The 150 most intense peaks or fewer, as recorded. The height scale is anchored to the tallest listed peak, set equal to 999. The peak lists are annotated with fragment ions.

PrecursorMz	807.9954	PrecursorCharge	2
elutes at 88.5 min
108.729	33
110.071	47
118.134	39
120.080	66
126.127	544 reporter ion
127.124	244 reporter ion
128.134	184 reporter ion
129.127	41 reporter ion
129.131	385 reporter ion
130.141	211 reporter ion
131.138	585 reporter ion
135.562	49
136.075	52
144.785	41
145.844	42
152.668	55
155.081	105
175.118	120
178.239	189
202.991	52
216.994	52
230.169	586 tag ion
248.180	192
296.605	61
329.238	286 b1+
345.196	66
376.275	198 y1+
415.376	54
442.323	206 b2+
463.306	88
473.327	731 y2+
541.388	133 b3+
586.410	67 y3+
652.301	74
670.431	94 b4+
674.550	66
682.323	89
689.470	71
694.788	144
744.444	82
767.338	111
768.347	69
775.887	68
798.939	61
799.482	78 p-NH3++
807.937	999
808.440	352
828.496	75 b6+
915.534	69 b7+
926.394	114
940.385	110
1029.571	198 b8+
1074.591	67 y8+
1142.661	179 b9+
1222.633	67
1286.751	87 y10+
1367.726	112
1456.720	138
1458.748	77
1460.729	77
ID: [+229.1629]-VIVESASNIPK[+229.1629] (prob. 99%)
Chemical formula: C67[13C]8H129N15[15N]2O21; Monoisotopic mass: 1613.9758 Da; Mass error: +0.3 ppm; Share of listed intensity explained: 55%; Precursor neutral mass: 1613.976 Da; Stretches of unproven order: S5-A6
Looks chimeric with: [+229.1629]-YSSDEDLLSK[+229.1629] (2+), giving y2+ 463.31, b4+ 682.32, y4+ 689.47, b6+ 926.39, y9+ 1222.63

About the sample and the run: Sample source (organism): Felis catus. Experimental condition: material: kidney cortex. Protein cleavage by trypsin. The experiment used Orbitrap Fusion Lumos as its mass spectrometer.